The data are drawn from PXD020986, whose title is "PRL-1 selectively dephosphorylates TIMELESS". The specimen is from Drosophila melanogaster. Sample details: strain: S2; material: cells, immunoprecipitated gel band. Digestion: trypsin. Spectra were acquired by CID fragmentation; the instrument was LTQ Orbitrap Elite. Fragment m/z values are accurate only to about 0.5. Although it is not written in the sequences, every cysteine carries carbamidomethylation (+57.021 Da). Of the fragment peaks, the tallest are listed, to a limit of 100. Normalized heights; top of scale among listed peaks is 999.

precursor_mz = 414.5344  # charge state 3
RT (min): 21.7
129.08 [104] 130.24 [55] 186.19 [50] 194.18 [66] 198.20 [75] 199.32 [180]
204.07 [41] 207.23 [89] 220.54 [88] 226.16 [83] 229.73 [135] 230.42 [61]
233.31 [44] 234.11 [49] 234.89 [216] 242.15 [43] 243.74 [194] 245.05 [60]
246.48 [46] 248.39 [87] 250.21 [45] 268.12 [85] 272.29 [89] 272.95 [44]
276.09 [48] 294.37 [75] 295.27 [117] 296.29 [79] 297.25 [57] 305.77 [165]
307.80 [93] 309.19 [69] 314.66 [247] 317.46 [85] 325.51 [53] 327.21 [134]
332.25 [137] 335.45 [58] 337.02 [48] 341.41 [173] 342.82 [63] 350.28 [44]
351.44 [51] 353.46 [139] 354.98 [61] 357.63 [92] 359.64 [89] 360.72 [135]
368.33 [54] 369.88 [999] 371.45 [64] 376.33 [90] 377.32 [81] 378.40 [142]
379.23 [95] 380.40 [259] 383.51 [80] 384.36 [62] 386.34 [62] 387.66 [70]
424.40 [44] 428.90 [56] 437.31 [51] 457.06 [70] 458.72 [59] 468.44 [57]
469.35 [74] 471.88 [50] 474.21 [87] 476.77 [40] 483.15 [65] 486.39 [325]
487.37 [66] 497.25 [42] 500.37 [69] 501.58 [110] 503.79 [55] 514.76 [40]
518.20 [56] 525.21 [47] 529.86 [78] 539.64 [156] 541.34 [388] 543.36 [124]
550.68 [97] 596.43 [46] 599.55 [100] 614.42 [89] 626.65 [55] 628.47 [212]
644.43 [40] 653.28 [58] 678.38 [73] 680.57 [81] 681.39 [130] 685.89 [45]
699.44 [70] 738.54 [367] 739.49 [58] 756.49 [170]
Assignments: 541.34 [y(4)], 628.47 [y(5)], 699.44 [y(6)], 350.28 [y(6)²⁺], 756.49 [y(7)], 186.19 [b(2)], 486.39 [b(5)], 243.74 [b(5)²⁺], 543.36 [b(6)], 272.29 [b(6)²⁺], 614.42 [b(7)], 307.80 [b(7)²⁺], 369.88 [y(7)-H2O²⁺], 469.35 [b(5)-NH3], 487.37 [b(5) isotope]
Best candidate: KGQTAGASFCSK 0.99
Modifications: only the fixed ones | Chemical formula: C51H84N16O18S | Calculated monoisotopic mass: 1240.5870 Da | Mass error: -4.5 ppm | Matched intensity: 29% | Bonds covered: 5 of 11 | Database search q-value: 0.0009 | Source protein: Period circadian protein (per, P07663) | Residues whose order the peaks leave open: K1-G2, Q3-A5, F9-K12